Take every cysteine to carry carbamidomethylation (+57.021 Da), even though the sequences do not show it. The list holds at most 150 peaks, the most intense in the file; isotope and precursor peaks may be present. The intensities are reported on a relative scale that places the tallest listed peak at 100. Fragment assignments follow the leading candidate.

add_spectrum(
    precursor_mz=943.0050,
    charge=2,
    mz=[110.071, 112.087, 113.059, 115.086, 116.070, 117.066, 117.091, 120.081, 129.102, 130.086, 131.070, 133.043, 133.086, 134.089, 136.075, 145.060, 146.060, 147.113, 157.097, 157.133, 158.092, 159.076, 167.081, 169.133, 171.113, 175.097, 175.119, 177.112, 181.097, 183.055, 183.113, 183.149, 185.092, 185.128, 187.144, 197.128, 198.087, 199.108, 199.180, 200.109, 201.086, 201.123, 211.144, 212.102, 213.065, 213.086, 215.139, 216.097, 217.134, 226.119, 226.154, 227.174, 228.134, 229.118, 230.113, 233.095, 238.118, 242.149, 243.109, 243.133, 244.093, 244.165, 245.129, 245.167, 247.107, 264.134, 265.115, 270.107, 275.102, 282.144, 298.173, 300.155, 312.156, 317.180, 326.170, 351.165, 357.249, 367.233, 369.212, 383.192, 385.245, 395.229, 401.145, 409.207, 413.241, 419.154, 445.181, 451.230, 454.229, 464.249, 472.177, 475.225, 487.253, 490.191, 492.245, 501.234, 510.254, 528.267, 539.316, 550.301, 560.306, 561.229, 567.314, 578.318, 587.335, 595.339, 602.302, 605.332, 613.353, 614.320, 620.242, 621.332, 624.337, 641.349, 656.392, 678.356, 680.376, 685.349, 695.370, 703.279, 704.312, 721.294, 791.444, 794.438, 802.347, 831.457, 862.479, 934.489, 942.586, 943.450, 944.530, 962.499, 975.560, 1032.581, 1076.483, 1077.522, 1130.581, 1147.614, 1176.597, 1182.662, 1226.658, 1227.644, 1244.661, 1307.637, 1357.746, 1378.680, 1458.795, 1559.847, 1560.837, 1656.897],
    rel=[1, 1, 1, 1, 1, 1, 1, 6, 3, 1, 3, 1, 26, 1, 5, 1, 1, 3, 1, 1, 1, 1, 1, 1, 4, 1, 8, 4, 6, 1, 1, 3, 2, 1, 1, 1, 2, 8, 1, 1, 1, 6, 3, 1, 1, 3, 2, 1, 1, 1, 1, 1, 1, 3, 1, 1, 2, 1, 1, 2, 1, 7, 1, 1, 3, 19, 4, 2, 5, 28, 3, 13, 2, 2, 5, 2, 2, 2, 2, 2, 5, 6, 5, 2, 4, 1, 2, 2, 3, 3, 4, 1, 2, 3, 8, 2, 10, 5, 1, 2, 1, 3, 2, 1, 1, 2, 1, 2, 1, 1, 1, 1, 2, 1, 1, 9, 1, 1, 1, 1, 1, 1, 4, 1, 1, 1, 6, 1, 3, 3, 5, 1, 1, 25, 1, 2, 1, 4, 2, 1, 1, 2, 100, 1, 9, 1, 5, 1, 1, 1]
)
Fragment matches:
| m/z | ion |
|---|---|
| 175.119 | y1 |
| 451.230 | y3 |
| 550.301 | y4 |
| 621.332 | y5 |
| 678.356 | y6 |
| 791.444 | y7 |
| 862.479 | y8 |
| 975.560 | y9 |
| 1032.581 | y10 |
| 1147.614 | y11 |
| 1244.661 | y12 |
| 1357.746 | y13 |
| 1458.795 | y14 |
| 1559.847 | y15 |
| 1656.897 | y16 |
| 229.118 | b2 |
| 326.170 | b3 |
| 528.267 | b5 |
| 641.349 | b6 |
| 158.092 | y1-NH3 |
| 1130.581 | y11-NH3 |
| 1226.658 | y12-H2O |
| 1227.644 | y12-NH3 |
| 614.320 | y12-NH3++ |
| 409.207 | b4-H2O |
| 510.254 | b5-H2O |
| 201.123 | a2 |
| 298.173 | a3 |
| 613.353 | a6 |
| 934.489 | precursor-NH3++ |
| 157.133 | int LA-CO |
| 171.113 | int GL |
| 181.097 | int PT-H2O |
| 183.149 | int LP-CO |
| 185.092 | int PD-CO |
| 185.128 | int LA |
| 187.144 | int TL-CO |
| 197.128 | int TL-H2O |
| 199.108 | int PT |
| 211.144 | int LP |
| 213.086 | int PD |
| 215.139 | int TL |
| 228.134 | int GAV |
| 242.149 | int GLA |
| 270.107 | int PDG |
| 282.144 | int PTT-H2O |
| 300.155 | int PTT |
| 383.192 | int LPDG |
| 413.241 | int LPTT |
| 454.229 | int PDGLA |
| 567.314 | int PDGLAI |
| 112.087 | R-NH3 immonium |
| 120.081 | F immonium |
| 200.109 | int PT M+1 |
| 1560.837 | y15 M+1 |
Peptide: DLPTTLPDGLAIGAVFER
Conf.: confident, 99%
Modifications: none
Mass error: -2.0 ppm
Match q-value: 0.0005
Observed mass: 1883.995 Da
Stretches of unproven order: D1-L2, F16-E17

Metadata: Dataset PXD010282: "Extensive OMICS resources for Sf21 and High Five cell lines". Species in the dataset: Spodoptera frugiperda and Trichoplusia ni. Digestion: trypsin. The peak lists were processed by MaxQuant, which moves fragments of known charge to their 1+ m/z.